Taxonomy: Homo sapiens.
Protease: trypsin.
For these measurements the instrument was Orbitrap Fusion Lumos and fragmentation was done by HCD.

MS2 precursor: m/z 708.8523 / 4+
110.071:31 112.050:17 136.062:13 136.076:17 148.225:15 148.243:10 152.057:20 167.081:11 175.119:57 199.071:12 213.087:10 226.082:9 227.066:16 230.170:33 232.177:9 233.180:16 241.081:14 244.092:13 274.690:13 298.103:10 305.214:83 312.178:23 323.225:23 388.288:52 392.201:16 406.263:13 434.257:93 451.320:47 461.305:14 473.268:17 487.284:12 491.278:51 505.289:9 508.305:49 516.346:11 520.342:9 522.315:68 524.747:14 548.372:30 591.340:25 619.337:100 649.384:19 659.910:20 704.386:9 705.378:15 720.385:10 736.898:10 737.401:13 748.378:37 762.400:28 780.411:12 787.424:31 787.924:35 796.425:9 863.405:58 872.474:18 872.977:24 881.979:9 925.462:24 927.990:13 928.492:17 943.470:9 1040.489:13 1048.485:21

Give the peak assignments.
Imm-H at 110.071, Imm-Y at 136.076, y1+ at 175.119, internal DQ at 244.092, intact tag at 305.214, y2+ at 312.178, a1+ at 406.263, b1+ at 434.257, b2-H2O+ at 473.268, b2+ at 491.278, y4-NH3+ at 505.289, y4+ at 522.315, a3+ at 591.340, b3+ at 619.337, internal TK(tmtpro)D at 649.384, y6-H3PO4+ at 705.378, a4+ at 720.385, y10-H3PO4++ at 736.898, y10-H3PO4++ M+1 at 737.401, b4+ at 748.378, y7-H3PO4+ at 762.400, y11-H3PO4++ at 787.424, y11-H3PO4++ M+1 at 787.924, b5+ at 863.405, y13-H3PO4++ at 872.474, y13-H3PO4++ M+1 at 872.977, y8-H3PO4+ at 925.462, y9-H3PO4+ at 1040.489, b7+ at 1048.485

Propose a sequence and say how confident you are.
1. (tmtpro)-EGQEDQGLTK(tmtpro)DYGNS(ph)PLHR - confident, 99%

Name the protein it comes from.
Polypyrimidine tract-binding protein 1 (PTBP1, P26599), residues 445 to 463.

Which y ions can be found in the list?
y1, y2 and y4.

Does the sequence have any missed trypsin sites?
missed=1; after K10.